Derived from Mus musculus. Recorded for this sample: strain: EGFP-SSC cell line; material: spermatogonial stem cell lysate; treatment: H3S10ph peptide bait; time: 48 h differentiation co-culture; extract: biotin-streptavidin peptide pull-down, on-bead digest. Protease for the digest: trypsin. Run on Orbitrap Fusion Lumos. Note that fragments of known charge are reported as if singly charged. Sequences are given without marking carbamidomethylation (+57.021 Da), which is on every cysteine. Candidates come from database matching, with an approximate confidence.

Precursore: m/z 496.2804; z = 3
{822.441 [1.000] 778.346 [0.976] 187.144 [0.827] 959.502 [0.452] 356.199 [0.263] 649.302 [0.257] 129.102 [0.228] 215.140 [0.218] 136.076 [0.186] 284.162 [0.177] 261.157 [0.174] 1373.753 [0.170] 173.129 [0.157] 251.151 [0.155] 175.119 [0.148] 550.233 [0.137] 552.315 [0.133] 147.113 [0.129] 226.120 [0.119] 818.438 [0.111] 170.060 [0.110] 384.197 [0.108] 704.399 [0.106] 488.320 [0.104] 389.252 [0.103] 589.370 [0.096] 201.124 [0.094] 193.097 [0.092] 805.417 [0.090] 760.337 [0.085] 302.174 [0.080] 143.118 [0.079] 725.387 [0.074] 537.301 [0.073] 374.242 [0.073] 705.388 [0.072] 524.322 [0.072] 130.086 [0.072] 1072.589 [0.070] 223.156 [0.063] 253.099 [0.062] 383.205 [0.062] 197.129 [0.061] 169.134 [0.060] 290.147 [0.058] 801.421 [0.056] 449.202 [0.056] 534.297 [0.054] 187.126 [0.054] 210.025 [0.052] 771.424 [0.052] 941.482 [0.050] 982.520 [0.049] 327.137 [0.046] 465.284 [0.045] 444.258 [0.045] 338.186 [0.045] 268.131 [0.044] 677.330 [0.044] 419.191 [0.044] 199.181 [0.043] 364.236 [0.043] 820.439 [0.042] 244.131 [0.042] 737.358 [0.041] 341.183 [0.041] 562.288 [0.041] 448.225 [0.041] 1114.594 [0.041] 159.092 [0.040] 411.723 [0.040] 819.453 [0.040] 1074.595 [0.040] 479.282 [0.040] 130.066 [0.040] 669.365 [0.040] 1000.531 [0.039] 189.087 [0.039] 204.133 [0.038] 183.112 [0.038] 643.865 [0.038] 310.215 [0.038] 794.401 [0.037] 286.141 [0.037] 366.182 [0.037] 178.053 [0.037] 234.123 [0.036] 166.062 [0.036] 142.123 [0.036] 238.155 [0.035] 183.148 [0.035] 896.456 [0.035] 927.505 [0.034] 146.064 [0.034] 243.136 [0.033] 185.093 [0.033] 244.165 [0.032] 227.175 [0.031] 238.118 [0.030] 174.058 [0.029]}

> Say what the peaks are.
y1 147.11
y2 261.16
y3 374.24
y4 537.30
y6 725.39
y7 822.44
y7++ 411.72
y8 959.50
y9 1072.59
y11++ 643.87
y12 1373.75
b2 201.12
b3 302.17
y1-H2O 129.10
y1-NH3 130.09
y2-NH3 244.13
y7-NH3 805.42
y8-H2O 941.48
b2-H2O 183.11
b3-H2O 284.16
a2 173.13
int(PST-H2O) 268.13
int(PST) 286.14
int(ILH) 364.24
int(TILH) 465.28
int(PSTYL) 562.29
imm Y 136.08

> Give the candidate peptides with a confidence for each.
ISTILHPSTYLNK
Conf.: 0.99

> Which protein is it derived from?
WD repeat domain 36 (Wdr36, Q3TAQ9), residues 154 to 166.